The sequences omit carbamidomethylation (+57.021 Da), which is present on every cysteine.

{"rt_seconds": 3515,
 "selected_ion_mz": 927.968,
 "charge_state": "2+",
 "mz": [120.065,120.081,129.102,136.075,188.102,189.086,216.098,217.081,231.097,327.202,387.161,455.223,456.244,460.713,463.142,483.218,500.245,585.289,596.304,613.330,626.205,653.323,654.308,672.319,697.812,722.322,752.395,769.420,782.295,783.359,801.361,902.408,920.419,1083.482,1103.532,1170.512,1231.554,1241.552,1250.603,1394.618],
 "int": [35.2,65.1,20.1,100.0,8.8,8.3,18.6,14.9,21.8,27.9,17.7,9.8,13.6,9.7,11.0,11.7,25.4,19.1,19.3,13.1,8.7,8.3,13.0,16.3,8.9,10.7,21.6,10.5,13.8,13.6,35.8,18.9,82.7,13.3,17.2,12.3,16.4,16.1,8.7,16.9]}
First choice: KESLFFPFELPSEER
Reliability: 0.60
Next best: other 0.40
Peak identities: immonium F = 120.081, b_6 = 752.395, y_9 = 1103.532, y_10 = 1250.603

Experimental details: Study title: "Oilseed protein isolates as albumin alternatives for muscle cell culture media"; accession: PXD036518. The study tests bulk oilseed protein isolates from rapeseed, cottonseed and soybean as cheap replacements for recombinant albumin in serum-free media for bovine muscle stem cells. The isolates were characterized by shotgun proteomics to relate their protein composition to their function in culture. Sample details: organism: Glycine max; material: soybean protein isolate; extract: alkaline extraction, acid precipitation, soluble at pH 7.2, ultrafiltration 3 kDa. Cleaved with trypsin. Which instrument and fragmentation? Orbitrap Exploris 480 and HCD.